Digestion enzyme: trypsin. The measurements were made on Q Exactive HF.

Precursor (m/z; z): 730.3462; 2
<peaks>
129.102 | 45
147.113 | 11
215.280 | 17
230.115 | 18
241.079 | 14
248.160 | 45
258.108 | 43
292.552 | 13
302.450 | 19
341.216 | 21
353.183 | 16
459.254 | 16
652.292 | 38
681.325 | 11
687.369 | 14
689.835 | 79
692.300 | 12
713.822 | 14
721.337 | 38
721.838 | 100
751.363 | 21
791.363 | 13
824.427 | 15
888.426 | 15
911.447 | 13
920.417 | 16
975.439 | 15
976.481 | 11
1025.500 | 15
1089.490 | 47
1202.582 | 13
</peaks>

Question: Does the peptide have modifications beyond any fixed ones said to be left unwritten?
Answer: Yes, it has oxidation on M9.

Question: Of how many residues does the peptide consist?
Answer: It has 12 residues.

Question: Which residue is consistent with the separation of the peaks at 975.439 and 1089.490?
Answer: Between the peaks lies a gap of 114.051, matching asparagine (N), for which the residue mass is 114.043.

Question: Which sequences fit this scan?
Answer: QEINSHVEM(+15.99)QTK (confidence 0.99)

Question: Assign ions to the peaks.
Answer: y1-H2O at 129.10; y1 at 147.11; a2 at 230.12; b2-NH3 at 241.08; y2 at 248.16; b2 at 258.11; b3-H2O at 353.18; y4-CH4SO at 459.25; y5 at 652.29; y6-CH4SO at 687.37; b6-NH3 at 692.30; precursor-H2O++ at 721.34; precursor-NH3++ at 721.84; y6 at 751.36; b7-NH3 at 791.36; y7-CH4SO at 824.43; y7 at 888.43; b8-NH3 at 920.42; y8 at 975.44; y9-CH4SO at 1025.50; y9 at 1089.49; y10 at 1202.58

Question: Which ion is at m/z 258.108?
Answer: The annotation at m/z 258.108 is b2, which stands for the first 2 residues (QE), charge 1+.

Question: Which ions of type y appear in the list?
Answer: y1, y2, y5, y6, y7, y8, y9 and y10.